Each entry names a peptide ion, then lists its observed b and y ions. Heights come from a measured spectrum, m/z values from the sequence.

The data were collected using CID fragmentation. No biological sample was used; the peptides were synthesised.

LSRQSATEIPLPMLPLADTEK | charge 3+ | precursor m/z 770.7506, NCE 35
243.145 ... 20 b4 2+; 276.155 ... 10 y2; 357.224 ... 20 b3; 372.704 ... 20 b7 2+; 377.203 ... 20 y3
387.206 ... 40 y7 2+; 437.225 ... 80 b8 2+; 443.748 ... 30 y8 2+; 485.283 ... 170 b4; 492.230 ... 40 y4
493.767 ... 310 b9 2+; 509.268 ... 20 y9 2+; 542.293 ... 250 b10 2+; 557.794 ... 599 y10 2+; 563.267 ... 70 y5
572.315 ... 30 b5; 598.835 ... 539 b11 2+; 614.336 ... 70 y11 2+; 643.352 ... 100 b6; 647.362 ... 120 b12 2+
662.863 ... 999 y12 2+; 676.351 ... 80 y6; 712.882 ... 190 b13 2+; 719.405 ... 160 y13 2+; 744.400 ... 140 b7
773.404 ... 60 y7; 783.926 ... 110 y14 2+; 817.950 ... 30 b15 2+; 834.450 ... 50 y15 2+; 869.968 ... 40 y16 2+
873.442 ... 200 b8; 874.492 ... 120 b16 2+; 886.488 ... 100 y8; 913.484 ... 40 y17 2+; 967.524 ... 180 b18 2+
977.514 ... 70 y18 2+; 986.527 ... 709 b9; 1017.529 ... 100 y9; 1055.564 ... 70 y19 2+; 1082.570 ... 70 b20 2+
1083.579 ... 40 b10; 1099.080 ... 40 y20 2+; 1114.581 ... 769 y10; 1196.663 ... 300 b11; 1227.665 ... 40 y11
1293.716 ... 20 b12; 1324.718 ... 310 y12; 1437.802 ... 10 y13

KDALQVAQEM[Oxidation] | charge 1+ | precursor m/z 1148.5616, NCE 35
423.154 ... 20 y3; 428.250 ... 30 b4; 494.192 ... 40 y4; 556.309 ... 90 b5; 593.260 ... 50 y5
655.377 ... 360 b6; 721.319 ... 50 y6; 726.414 ... 360 b7; 834.403 ... 30 y7; 854.473 ... 440 b8
905.440 ... 70 y8; 983.516 ... 999 b9; 1020.467 ... 30 y9

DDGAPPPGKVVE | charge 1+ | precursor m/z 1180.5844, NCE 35
628.366 ... 50 y6; 707.299 ... 10 b8; 725.419 ... 140 y7; 822.472 ... 999 y8; 835.394 ... 20 b9
893.509 ... 20 y9; 934.463 ... 120 b10; 950.531 ... 200 y10; 1033.531 ... 150 b11; 1065.557 ... 110 y11

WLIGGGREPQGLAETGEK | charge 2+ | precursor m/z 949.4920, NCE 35
276.155 ... 13 y2; 300.171 ... 114 b2; 333.177 ... 152 y3; 413.255 ... 63 b3; 434.225 ... 607 y4
470.276 ... 51 b4; 483.761 ... 25 b9 2+; 515.264 ... 25 y10 2+; 527.298 ... 38 b5; 563.267 ... 202 y5
576.301 ... 38 b11 2+; 579.786 ... 13 y11 2+; 584.319 ... 13 b6; 632.844 ... 38 b12 2+; 634.304 ... 480 y6
657.836 ... 51 y12 2+; 668.362 ... 51 b13 2+; 686.347 ... 51 y13 2+; 714.857 ... 89 y14 2+; 732.883 ... 51 b14 2+
740.420 ... 253 b7; 743.368 ... 683 y15 2+; 747.388 ... 126 y7; 783.407 ... 25 b15 2+; 799.910 ... 999 y16 2+
804.410 ... 417 y8; 811.918 ... 51 b16 2+; 856.452 ... 316 y17 2+; 869.463 ... 670 b8; 876.439 ... 228 b17 2+
932.468 ... 797 y9; 966.516 ... 63 b9; 1029.521 ... 582 y10; 1094.574 ... 367 b10; 1151.596 ... 139 b11
1158.564 ... 89 y11; 1264.680 ... 430 b12; 1314.665 ... 38 y12; 1335.717 ... 341 b13; 1371.686 ... 101 y13
1428.708 ... 89 y14; 1464.759 ... 569 b14; 1485.729 ... 266 y15; 1565.807 ... 177 b15; 1598.813 ... 101 y16
1622.828 ... 76 b16; 1751.871 ... 101 b17

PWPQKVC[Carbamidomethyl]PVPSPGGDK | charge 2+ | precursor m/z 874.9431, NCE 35
284.139 ... 30 b2; 473.235 ... 60 y5; 620.821 ... 20 y12 2+; 637.346 ... 20 b5; 638.829 ... 20 b11 2+
657.320 ... 150 y7; 715.866 ... 20 b13 2+; 733.377 ... 999 y14 2+; 736.414 ... 40 b6; 756.389 ... 10 y8
801.890 ... 160 b15 2+; 826.417 ... 70 y15 2+; 853.441 ... 110 y9; 896.445 ... 30 b7; 993.497 ... 10 b8
1013.472 ... 140 y10; 1092.566 ... 120 b9; 1112.541 ... 90 y11; 1240.635 ... 40 y12; 1276.651 ... 30 b11
1465.747 ... 140 y14

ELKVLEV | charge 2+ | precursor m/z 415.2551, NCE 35
118.086 ... 166 y1; 243.134 ... 166 b2; 247.129 ... 666 y2; 356.716 ... 389 b6 2+; 360.213 ... 278 y3
371.229 ... 111 b3; 459.281 ... 111 y4; 470.297 ... 166 b4; 583.381 ... 500 b5; 587.376 ... 278 y5
712.424 ... 999 b6

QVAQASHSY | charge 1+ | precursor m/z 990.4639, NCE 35
406.172 ... 478 y3; 493.204 ... 391 y4; 498.267 ... 101 b5; 564.241 ... 478 y5; 585.299 ... 116 b6
692.300 ... 275 y6; 722.358 ... 739 b7; 763.337 ... 840 y7; 809.390 ... 999 b8; 862.405 ... 29 y8

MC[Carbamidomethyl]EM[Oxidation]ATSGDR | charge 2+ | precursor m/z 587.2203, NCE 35
175.119 ... 82 y1; 268.127 ... 24 y5 2+; 290.146 ... 118 y2; 292.078 ... 294 b2; 303.646 ... 35 y6 2+
347.167 ... 270 y3; 377.163 ... 12 y7 2+; 421.121 ... 176 b3; 434.199 ... 658 y4; 441.685 ... 141 y8 2+
521.700 ... 576 y9 2+; 535.247 ... 917 y5; 568.156 ... 623 b4; 606.284 ... 999 y6; 639.194 ... 270 b5
740.241 ... 165 b6; 753.320 ... 423 y7; 827.273 ... 118 b7; 882.362 ... 976 y8; 884.295 ... 59 b8
999.322 ... 141 b9; 1042.393 ... 129 y9

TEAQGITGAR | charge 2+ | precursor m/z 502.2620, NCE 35
175.119 ... 40 y1; 231.098 ... 460 b2; 246.156 ... 20 y2; 302.135 ... 160 b3; 303.178 ... 170 y3
351.698 ... 10 y7 2+; 387.217 ... 180 y8 2+; 404.225 ... 440 y4; 430.193 ... 220 b4; 451.738 ... 40 y9 2+
487.215 ... 70 b5; 517.309 ... 100 y5; 574.331 ... 639 y6; 600.299 ... 210 b6; 701.346 ... 70 b7
702.389 ... 350 y7; 758.368 ... 20 b8; 773.426 ... 999 y8; 829.405 ... 40 b9

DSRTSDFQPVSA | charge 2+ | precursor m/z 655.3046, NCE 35
276.155 ... 10 y3; 359.167 ... 20 b3; 373.208 ... 440 y4; 460.215 ... 20 b4; 469.204 ... 30 b8 2+
501.267 ... 70 y5; 517.731 ... 80 b9 2+; 547.247 ... 30 b5; 554.275 ... 20 y10 2+; 567.265 ... 619 b10 2+
597.791 ... 30 y11 2+; 610.781 ... 629 b11 2+; 662.274 ... 20 b6; 763.362 ... 10 y7; 809.342 ... 120 b7
850.394 ... 30 y8; 937.401 ... 999 b8; 951.442 ... 20 y9; 1133.522 ... 210 b10